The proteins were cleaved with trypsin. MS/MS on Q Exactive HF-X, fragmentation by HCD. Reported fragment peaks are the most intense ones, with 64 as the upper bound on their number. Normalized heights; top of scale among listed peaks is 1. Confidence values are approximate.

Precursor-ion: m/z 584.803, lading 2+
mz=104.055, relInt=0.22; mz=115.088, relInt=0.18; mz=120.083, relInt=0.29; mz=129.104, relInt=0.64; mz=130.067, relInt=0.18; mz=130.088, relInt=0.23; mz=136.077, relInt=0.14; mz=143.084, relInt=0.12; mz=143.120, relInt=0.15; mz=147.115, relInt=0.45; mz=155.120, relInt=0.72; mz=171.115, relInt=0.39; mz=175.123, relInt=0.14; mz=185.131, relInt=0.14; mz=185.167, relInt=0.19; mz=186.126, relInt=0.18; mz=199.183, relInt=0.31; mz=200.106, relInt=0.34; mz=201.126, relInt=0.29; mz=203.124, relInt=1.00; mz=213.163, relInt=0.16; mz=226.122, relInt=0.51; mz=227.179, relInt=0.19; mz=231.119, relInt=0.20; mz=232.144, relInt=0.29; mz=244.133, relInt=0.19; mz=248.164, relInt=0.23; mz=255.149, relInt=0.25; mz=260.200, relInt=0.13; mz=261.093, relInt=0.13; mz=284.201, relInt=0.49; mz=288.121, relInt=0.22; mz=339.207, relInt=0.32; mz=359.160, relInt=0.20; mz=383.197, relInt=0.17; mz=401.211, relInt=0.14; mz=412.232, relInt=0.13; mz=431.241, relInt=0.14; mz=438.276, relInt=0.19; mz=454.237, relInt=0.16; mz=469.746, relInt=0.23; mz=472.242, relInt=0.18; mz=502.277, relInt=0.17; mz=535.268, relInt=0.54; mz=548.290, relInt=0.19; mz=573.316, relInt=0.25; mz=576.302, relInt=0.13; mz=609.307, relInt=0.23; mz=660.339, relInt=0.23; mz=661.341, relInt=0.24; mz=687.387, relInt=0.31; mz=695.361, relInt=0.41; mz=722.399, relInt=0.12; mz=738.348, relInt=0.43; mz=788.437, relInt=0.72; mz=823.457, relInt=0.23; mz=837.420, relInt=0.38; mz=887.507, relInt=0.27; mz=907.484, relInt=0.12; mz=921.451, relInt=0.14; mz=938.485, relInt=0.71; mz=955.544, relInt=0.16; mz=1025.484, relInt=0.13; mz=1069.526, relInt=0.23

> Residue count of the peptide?
Residue count: 9.

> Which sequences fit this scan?
VMDKFNWTK [firm, 99%]

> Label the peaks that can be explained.
147.12: y1, 248.16: y2, 548.29: y4, 695.36: y5, 823.46: y6, 412.23: y6^2+, 938.49: y7, 469.75: y7^2+, 1069.53: y8, 535.27: y8^2+, 231.12: b2, 129.10: y1-H2O, 130.09: y1-NH3, 921.45: y7-NH3, 203.12: a2, 576.30: internal KFNW, 104.06: immonium M, 120.08: immonium F
Probable second peptide in the scan: AAGMVEYVDGR/2 at m/z 584.29, with 143.08: b2, 175.12: y1, 200.11: b3, 232.14: y2, 609.31: y5, 738.35: y6, 837.42: y7, 1025.48: y9